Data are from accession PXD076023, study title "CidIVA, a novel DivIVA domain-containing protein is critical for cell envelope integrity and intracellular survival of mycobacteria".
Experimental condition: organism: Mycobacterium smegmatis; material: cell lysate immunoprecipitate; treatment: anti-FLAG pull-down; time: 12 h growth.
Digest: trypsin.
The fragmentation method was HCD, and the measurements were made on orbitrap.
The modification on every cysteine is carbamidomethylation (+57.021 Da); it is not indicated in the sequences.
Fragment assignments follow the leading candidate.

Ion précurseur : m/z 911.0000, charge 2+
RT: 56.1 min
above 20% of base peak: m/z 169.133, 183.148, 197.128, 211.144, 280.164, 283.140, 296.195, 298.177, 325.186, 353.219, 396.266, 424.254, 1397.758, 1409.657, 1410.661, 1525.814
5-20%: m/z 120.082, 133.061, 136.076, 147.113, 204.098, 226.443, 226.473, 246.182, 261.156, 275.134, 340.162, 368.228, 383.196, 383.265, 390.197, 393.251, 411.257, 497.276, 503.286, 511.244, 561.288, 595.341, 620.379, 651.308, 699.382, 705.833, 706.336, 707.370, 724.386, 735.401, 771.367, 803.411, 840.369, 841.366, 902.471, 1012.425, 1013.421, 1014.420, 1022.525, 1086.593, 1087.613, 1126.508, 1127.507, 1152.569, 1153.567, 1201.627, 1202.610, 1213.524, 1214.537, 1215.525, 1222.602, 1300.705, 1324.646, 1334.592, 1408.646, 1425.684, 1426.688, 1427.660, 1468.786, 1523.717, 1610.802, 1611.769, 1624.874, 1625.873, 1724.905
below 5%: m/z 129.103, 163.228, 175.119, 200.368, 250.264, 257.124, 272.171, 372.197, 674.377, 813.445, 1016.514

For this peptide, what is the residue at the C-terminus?
K, that is, lysine.

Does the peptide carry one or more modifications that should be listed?
No modifications to list.

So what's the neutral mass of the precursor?
That works out to 1819.985 Da: (m/z − 1.00728) × 2.

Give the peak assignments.
129.103: y1-H2O; 147.113: y1; 169.133: a2; 197.128: b2; 246.182: y2; 296.195: b3; 325.186: internal VGAP; 353.219: b4; 424.254: b5; 561.288: y5; 595.341: internal PVDALV; 620.379: b7; 674.377: y6; 699.382: y13++; 735.401: b8; 803.411: y7; 902.471: y8; 1086.593: y10; 1201.627: y11; 1300.705: y12; 1397.758: y13; 1468.786: y14; 1525.814: y15; 1624.874: y16; 1625.873: y16 M+1

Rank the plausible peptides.
PVVGAPVDALVELADEVK - very strong